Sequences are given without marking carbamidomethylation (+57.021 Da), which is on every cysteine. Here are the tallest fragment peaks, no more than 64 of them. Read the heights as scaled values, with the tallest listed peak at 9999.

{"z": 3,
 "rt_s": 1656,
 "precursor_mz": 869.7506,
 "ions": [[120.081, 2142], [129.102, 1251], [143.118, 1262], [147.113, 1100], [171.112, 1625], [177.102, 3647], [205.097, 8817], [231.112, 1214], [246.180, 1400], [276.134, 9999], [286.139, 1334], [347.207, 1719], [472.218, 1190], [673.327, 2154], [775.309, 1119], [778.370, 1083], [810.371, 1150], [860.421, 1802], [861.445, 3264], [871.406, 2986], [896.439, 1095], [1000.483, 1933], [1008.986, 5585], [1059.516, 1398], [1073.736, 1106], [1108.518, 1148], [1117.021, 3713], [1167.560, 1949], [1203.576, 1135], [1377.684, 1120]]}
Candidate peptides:
1. GFAVDTPEAAAEACDKIGGSEWVVK, 90%
Mods: only the fixed ones | Molecular formula: C114H175N29O39S | Theoretical neutral mass: 2606.2323 Da | Mass error: -0.9 ppm | Backbone bonds with an ion: 10 of 24 | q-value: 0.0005 | Observed mass: 2606.230 Da | Order not fixed by the main ion series: G1-F2, P7-A9, A10-A13, C14-I17, G18-V23
Matched peaks: 147.11: y1, 246.18: y2, 861.45: y8, 1377.68: y12, 860.42: y16++, 1008.99: y19++, 1059.52: y20++, 1117.02: y21++, 205.10: b2, 276.13: b3, 129.10: y1-H2O, 1108.52: y21-NH3++, 472.22: b5-H2O, 177.10: a2, 143.12: AV-CO internal, 171.11: AV internal, 286.14: AVD internal, 120.08: Imm-F

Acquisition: Recorded for this sample: material: biological traces on historical clothing; extract: SDS-PAGE single band, trypsin digest. Digestion of the proteins employed trypsin. Measurements were performed with Orbitrap Astral as the instrument.